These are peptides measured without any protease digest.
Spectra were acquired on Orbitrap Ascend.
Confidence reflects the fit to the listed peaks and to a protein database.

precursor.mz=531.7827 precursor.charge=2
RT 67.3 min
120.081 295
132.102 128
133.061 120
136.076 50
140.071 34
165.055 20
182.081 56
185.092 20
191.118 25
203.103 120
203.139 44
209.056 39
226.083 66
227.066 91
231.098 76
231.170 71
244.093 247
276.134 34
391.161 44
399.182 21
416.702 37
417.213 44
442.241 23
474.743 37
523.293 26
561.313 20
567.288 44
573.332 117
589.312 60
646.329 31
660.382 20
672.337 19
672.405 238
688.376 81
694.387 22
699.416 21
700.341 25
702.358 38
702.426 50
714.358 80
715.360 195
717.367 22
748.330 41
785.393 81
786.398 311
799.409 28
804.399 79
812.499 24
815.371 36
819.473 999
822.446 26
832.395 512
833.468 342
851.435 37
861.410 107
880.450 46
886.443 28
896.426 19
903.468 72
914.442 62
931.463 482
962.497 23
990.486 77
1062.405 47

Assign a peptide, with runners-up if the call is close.
DQFVRGEVL (99%)

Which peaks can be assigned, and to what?
120.081	Imm-F
132.102	y1
226.083	b2-18
227.066	b2-17
231.170	y2
244.093	b2
391.161	b3
416.702	b7^2
442.241	int(VRGE)
573.332	y5
646.329	b5
672.405	y6
804.399	a7
815.371	b7-17
819.473	y7
832.395	b7
903.468	a8
914.442	b8-17
931.463	b8
Probably co-isolated: AGFAFRQTY/2 at m/z 530.76, with y1 182.081, b3 276.134, y4 567.288, y5 714.358, y6 785.393